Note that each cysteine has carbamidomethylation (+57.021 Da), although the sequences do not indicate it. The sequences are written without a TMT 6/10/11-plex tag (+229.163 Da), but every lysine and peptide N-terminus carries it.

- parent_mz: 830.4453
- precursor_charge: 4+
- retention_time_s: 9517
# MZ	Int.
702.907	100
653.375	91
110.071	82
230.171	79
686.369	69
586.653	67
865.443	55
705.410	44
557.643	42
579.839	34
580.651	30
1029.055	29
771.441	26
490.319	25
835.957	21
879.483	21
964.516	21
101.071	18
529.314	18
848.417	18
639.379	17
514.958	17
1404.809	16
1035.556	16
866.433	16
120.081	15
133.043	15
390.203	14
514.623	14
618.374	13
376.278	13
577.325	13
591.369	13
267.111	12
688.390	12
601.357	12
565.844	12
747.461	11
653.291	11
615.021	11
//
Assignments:
mz,ion
490.32,y2 +KN
618.37,y3 +Q
705.41,y4 +S
865.44,y5 +C
964.52,y6 +V
1035.56,y7 +A
390.20,b1 +C
747.46,b2 +K
529.31,b5 2+ +PVN
579.84,b6 2+ +T
653.38,b7 2+ +F
1404.81,b8 +V
702.91,b8 2+
771.44,b9 2+ +H
514.62,b9 3+
835.96,b10 2+ +E
557.64,b10 3+
879.48,b11 2+ +S
586.65,b11 3+
1029.06,b14 2+ +LAD
686.37,b14 3+
601.36,y3-NH3
688.39,y4-NH3
848.42,y5-NH3
267.11,int(HE)
101.07,immonium Q
110.07,immonium H
120.08,immonium F
133.04,immonium C(cam)
230.17,whole tag
514.96,b9 3+ isotope
Top hit: CKPVNTFVHESLADVQAVCSQKN 99%
Elemental formula: C135[13C]12H239N36[15N]3O43S2
Theoretical neutral mass: 3317.7469 Da
Explained intensity: 88%
Bond coverage: 16 of 22
Neutral mass: 3317.752 Da
Order taken from the database: P3-N5, L12-D14, V15-Q16, K22-N23

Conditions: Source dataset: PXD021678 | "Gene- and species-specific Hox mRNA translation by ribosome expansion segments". The biological material was derived from Mus musculus. The sample: strain: C3H/10T1/2; material: cell lysate; extract: 4xS1m aptamer RNA pulldown, RNase A eluate. Enzyme used for proteolysis: trypsin. Spectra from LTQ Orbitrap Elite, fragmentation method HCD.